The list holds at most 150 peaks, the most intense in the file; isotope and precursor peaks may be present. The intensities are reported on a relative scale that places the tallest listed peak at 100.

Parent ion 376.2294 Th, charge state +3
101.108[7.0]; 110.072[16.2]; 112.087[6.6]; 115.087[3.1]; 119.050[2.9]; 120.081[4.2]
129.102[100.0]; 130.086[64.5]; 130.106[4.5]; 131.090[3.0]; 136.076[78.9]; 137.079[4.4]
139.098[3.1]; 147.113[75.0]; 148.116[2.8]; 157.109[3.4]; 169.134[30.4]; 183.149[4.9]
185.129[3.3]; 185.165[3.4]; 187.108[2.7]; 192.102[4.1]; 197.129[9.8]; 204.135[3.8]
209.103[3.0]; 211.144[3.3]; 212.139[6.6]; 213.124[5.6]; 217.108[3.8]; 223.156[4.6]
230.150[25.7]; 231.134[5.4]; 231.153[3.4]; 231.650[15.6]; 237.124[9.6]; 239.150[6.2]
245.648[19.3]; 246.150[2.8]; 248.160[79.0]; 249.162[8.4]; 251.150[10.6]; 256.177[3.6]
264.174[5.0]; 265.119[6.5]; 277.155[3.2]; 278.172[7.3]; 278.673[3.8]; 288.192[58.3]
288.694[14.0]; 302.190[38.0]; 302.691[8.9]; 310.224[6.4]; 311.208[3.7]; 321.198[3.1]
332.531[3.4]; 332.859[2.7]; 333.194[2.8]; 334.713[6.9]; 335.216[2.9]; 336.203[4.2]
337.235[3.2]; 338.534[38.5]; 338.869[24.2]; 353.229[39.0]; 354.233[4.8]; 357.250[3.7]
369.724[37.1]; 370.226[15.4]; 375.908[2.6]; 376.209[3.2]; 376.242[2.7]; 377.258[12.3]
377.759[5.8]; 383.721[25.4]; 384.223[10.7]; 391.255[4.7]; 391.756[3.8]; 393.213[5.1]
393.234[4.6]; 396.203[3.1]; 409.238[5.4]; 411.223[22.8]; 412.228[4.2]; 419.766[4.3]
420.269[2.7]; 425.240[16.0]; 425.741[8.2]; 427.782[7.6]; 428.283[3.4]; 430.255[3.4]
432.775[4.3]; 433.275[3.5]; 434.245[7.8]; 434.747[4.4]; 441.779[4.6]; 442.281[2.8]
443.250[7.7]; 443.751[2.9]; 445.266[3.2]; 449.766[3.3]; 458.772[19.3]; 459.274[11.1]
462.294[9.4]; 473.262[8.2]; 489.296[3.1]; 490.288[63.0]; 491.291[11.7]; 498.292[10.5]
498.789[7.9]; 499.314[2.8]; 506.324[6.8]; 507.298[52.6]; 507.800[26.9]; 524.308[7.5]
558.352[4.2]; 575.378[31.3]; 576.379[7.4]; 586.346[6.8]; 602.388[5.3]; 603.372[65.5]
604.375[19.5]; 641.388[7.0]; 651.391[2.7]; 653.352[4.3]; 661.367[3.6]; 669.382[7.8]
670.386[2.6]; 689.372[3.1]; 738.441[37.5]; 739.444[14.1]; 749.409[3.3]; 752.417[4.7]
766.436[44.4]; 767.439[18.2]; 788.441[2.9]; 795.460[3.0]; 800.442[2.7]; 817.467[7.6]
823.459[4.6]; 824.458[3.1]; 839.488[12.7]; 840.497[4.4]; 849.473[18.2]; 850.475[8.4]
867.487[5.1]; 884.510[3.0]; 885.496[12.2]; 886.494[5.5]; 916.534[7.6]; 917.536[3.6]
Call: IPVRHLYTK - very high, 99%
Elemental formula: C53H87N15O12
Mass error: +0.4 ppm
Cleavages seen: 8 of 8
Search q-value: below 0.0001
Protein: Heterogeneous nuclear ribonucleoprotein U (Hnrnpu, Q8VEK3)
Taxon: Mus musculus
Peak assignments: 147.113 y1; 248.160 y2; 411.223 y3; 524.308 y4; 661.367 y5; 817.467 y6; 409.238 y6(2+); 916.534 y7; 458.772 y7(2+); 507.298 y8(2+); 338.534 y8(3+); 211.144 b2; 603.372 b5; 302.190 b5(2+); 129.102 y1-H2O; 130.086 y1-NH3; 230.150 y2-H2O; 231.134 y2-NH3; 393.213 y3-H2O; 800.442 y6-NH3; 449.766 y7-H2O(2+); 498.292 y8-H2O(2+); 586.346 b5-NH3; 183.149 a2; 575.378 a5; 169.134 internal PV-CO; 197.129 internal PV; 223.156 internal HL-CO; 237.124 internal YT-CO; 249.162 internal LY-CO; 251.150 internal HL; 256.177 internal VR; 265.119 internal YT; 277.155 internal LY; 353.229 internal PVR; 393.234 internal VRH; 490.288 internal PVRH; 766.436 internal PVRHLY; 101.108 Imm-K; 110.072 Imm-H; 112.087 Imm-R-NH3; 136.076 Imm-Y; 130.106 y1-H2O M+1; 131.090 y1-NH3 M+1; 137.079 Imm-Y M+1; 148.116 y1 M+1; 231.153 y2-H2O M+1; 302.691 b5(2+) M+1; 338.869 y8(3+) M+1; 354.233 internal PVR M+1; 412.228 y3 M+1; 459.274 y7(2+) M+1; 491.291 internal PVRH M+1; 498.789 y8-H2O(2+) M+1; 507.800 y8(2+) M+1; 576.379 a5 M+1; 604.375 b5 M+1; 767.439 internal PVRHLY M+1; 917.536 y7 M+1

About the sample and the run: Source organism: Mus musculus. Protease: trypsin. Fragmentation technique: HCD.